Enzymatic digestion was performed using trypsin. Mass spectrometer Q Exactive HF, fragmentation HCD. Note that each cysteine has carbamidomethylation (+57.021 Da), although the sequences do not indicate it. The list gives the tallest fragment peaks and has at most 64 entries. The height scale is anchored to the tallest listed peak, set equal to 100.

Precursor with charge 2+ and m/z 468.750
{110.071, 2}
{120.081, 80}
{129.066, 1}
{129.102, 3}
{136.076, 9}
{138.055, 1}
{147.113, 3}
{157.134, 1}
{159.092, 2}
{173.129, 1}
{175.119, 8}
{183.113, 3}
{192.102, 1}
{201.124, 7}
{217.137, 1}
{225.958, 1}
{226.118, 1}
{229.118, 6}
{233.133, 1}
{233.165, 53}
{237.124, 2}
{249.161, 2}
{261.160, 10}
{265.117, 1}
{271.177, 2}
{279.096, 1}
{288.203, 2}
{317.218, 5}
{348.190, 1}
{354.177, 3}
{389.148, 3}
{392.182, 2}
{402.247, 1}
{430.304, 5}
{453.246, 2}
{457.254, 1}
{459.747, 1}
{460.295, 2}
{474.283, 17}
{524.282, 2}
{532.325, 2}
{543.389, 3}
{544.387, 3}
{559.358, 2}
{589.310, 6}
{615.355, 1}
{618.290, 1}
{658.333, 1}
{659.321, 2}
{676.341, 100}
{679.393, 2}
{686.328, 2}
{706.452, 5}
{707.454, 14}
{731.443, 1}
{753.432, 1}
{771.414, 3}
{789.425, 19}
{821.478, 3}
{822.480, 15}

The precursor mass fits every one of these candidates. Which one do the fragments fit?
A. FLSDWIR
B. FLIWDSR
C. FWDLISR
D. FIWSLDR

Option A.

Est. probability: 0.99
Peaks accounted for: 120.08 -> imm. F, 159.09 -> imm. W, 173.13 -> int LS-CO, 175.12 -> y1, 183.11 -> int LS-H2O, 201.12 -> int LS, 233.17 -> a2, 261.16 -> b2, 271.18 -> y2-NH3, 288.20 -> y2, 348.19 -> b3, 389.15 -> int SDW, 457.25 -> y3-NH3, 459.75 -> prec-H2O++, 474.28 -> y3, 589.31 -> y4, 658.33 -> y5-H2O, 659.32 -> y5-NH3, 676.34 -> y5, 771.41 -> y6-H2O, 789.43 -> y6
Probably co-isolated: LDYILGLK, 2+, precursor 467.78. Ions: 147.11 -> y1, 229.12 -> b2, 317.22 -> y3, 392.18 -> b3, 430.30 -> y4, 543.39 -> y5, 706.45 -> y6, 821.48 -> y7